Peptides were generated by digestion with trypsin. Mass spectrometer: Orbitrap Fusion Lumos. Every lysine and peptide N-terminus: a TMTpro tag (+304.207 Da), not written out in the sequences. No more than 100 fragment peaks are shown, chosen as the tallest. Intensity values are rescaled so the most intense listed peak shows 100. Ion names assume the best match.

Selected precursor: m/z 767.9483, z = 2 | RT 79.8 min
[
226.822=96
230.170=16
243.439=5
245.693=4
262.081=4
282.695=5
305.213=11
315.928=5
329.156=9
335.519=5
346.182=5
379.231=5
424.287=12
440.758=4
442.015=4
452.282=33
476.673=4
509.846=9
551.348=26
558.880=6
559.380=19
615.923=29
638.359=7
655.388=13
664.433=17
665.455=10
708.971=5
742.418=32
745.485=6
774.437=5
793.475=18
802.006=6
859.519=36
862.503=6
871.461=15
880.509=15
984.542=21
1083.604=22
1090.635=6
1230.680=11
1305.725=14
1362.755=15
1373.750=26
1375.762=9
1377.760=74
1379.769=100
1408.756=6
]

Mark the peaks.
346.182 (y3 +NGR), 655.388 (y6 +PLV), 742.418 (y7 +S), 871.461 (y8 +E), 984.542 (y9 +L), 1083.604 (y10 +V), 452.282 (b1 +F), 551.348 (b2 +V), 664.433 (b3 +L), 793.475 (b4 +E), 880.509 (b5 +S), 1090.635 (b7 +PL), 329.156 (y3-NH3), 638.359 (y6-NH3), 862.503 (b5-H2O), 424.287 (a1), 305.213 (whole tag)

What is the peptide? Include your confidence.
FVLESPLVNGR [99%]

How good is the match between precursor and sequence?
m/z calculated: 767.9493. Resulting error: -1.3 ppm.